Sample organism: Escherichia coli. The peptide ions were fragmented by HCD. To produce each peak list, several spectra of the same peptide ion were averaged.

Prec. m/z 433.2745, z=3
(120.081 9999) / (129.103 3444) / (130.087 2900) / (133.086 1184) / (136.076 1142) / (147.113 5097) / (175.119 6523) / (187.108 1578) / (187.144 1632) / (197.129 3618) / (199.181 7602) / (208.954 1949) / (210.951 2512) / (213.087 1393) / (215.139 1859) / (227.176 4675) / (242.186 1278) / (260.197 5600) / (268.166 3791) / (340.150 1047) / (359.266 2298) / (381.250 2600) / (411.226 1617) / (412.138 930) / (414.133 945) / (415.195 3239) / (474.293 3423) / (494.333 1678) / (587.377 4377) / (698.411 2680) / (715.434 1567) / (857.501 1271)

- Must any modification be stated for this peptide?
  No, none.

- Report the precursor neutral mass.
  1296.802 Da, i.e. (m/z − 1.00728) × 3.

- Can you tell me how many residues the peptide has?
  Residue count: 12.

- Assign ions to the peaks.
  199.181 [a2], 260.197 [y2], 147.113 [y1], 227.176 [b2], 587.377 [y5], 197.129 [internal LT-H2O], 129.103 [y1-H2O], 474.293 [y4], 130.087 [y1-NH3], 698.411 [y6-NH3], 359.266 [y3], 215.139 [internal LT], 494.333 [b5-H2O], 187.144 [internal LT-CO], 715.434 [y6], 242.186 [y2-H2O]

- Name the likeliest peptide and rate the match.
  LILTAAQLDVLK (prob. 99%)